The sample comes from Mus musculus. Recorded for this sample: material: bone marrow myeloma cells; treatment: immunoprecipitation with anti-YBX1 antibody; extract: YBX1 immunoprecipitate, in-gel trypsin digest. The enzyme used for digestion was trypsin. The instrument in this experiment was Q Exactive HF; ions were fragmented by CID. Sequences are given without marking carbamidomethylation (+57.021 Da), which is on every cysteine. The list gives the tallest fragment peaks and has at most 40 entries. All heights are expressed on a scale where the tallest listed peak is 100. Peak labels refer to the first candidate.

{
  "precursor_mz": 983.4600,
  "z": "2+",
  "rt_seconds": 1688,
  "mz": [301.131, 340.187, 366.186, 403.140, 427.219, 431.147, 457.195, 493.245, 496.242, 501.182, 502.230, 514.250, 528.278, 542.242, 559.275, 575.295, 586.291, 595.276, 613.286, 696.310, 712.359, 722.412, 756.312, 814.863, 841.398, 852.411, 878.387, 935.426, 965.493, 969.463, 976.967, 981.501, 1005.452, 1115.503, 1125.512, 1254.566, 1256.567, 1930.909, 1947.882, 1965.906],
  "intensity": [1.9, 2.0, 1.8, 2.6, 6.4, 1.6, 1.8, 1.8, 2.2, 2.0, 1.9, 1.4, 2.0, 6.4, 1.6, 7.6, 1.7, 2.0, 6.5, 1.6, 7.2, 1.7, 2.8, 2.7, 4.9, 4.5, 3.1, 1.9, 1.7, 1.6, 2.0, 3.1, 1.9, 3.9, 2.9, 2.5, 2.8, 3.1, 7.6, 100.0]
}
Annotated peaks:
- 575.30: y4
- 852.41: y6 +NY
- 965.49: y7 +L
- 1125.51: y8 +C
- 1254.57: y9 +E
- 878.39: y14 2+
- 340.19: b3 +PLE
- 427.22: b4 +S
- 542.24: b5 +D
- 613.29: b6 +A
- 712.36: b7 +V
- 841.40: b8 +E
- 595.28: b6-H2O
- 514.25: a5
- 1965.91: parent
Interpretation: PLESDAVECLNYQHYK (0.99)
Formula: C86H128N22O29S
Bonds covered: 10 of 15
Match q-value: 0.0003
Source protein: Heterogeneous nuclear ribonucleoprotein K (Hnrnpk, P61979)
Position in protein: 124-139
Neutral mass: 1964.905 Da
Cleavage: one end was not made by the enzyme
Order taken from the database: P1-L2, N11-Y12, Q13-K16